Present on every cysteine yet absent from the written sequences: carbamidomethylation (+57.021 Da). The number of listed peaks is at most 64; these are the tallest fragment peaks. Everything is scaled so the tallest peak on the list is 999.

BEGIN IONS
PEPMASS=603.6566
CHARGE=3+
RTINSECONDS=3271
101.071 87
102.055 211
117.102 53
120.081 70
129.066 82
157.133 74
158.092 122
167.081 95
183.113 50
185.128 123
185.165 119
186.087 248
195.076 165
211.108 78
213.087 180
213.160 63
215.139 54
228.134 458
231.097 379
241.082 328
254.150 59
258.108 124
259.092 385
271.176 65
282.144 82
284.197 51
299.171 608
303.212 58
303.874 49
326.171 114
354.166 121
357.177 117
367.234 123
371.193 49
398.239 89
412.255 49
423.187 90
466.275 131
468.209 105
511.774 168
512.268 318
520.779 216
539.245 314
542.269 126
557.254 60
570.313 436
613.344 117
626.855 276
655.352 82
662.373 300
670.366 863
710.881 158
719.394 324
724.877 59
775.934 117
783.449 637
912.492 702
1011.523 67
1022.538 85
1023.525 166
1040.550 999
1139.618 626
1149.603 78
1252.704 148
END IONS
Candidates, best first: {"EEINALVQELGFYRK": "99%"}
Mass error: +0.6 ppm
Backbone bonds with an ion: 12 of 14
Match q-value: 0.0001
Protein: Selenoprotein M (SELENOM, Q8WWX9)
Location: 103-117
Taxon: Homo sapiens
Measured neutral mass: 1807.948 Da
Order taken from the database: R14-K15
Peak identities:
* 101.071 = Imm-Q
* 102.055 = a1
* 120.081 = Imm-F
* 157.133 = int. AL-28
* 158.092 = int. NA-28
* 185.128 = int. AL
* 185.165 = int. LV-28
* 186.087 = int. NA
* 213.160 = int. LV
* 228.134 = int. IN
* 231.097 = a2
* 241.082 = b2-18
* 258.108 = int. QE
* 259.092 = b2
* 284.197 = int. ALV
* 299.171 = int. INA
* 303.212 = y2
* 354.166 = b3-18
* 357.177 = int. EIN
* 371.193 = int. QEL
* 398.239 = int. NALV
* 412.255 = int. INAL
* 466.275 = y3
* 468.209 = b4-18
* 511.774 = y8-18^2+
* 512.268 = y8-17^2+
* 520.779 = y8^2+
* 539.245 = b5-18
* 557.254 = b5
* 570.313 = y9^2+
* 613.344 = y4
* 626.855 = y10^2+
* 662.373 = y11^2+
* 670.366 = y5
* 710.881 = y12-17^2+
* 719.394 = y12^2+
* 775.934 = y13^2+
* 783.449 = y6
* 912.492 = y7
* 1022.538 = y8-18
* 1023.525 = y8-17
* 1040.550 = y8
* 1139.618 = y9
* 1252.704 = y10

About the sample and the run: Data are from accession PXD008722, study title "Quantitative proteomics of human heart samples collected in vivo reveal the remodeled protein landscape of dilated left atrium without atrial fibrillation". The sample under study is from Homo sapiens. Recorded for this sample: material: right atrium biopsy; clinical group: mitral valve regurgitation; fraction: 3. Digestion enzyme: trypsin. Instrument: Q Exactive (fragmentation by HCD).